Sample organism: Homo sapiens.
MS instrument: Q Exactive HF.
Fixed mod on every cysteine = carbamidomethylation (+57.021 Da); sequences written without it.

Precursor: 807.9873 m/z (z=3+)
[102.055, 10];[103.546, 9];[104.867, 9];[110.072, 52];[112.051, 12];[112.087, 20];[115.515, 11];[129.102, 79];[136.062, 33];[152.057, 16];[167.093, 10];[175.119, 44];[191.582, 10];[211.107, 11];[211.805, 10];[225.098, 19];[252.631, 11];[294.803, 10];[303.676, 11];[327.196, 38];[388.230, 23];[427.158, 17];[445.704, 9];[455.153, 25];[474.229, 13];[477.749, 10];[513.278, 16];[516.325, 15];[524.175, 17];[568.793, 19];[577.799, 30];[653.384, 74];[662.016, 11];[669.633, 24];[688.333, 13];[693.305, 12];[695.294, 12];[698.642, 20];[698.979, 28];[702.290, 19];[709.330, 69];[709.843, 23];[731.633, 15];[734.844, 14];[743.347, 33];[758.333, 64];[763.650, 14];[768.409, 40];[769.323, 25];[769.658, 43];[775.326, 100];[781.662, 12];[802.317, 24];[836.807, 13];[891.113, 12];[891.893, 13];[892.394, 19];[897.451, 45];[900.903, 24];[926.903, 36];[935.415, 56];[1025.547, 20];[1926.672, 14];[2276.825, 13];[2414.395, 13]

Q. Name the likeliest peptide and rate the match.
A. DDSHS(+79.97)AEDSEDEKEDHKNVR
Reliability: 95%
Also possible: none close

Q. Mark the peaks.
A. 775.326 precursor-H3PO4+++ | 653.384 y5+ | 935.415 y16-H3PO4++ | 110.072 imm H | 897.451 y7+ | 175.119 y1+ | 768.409 y6+ | 327.196 y5++ | 743.347 y12++ | 577.799 y9++ | 455.153 b4+ | 802.317 precursor-NH3+++ | 900.903 y15++ | 388.230 y3+ | 1025.547 y8+ | 112.087 imm R-NH3 | 568.793 y9-H2O++ | 892.394 y15-NH3++ | 225.098 int(SH) | 702.290 y17+++ | 427.158 a4+ | 524.175 b5-H3PO4+ | 513.278 y8++ | 516.325 y4+ | 891.893 y15-H2O++ | 102.055 imm E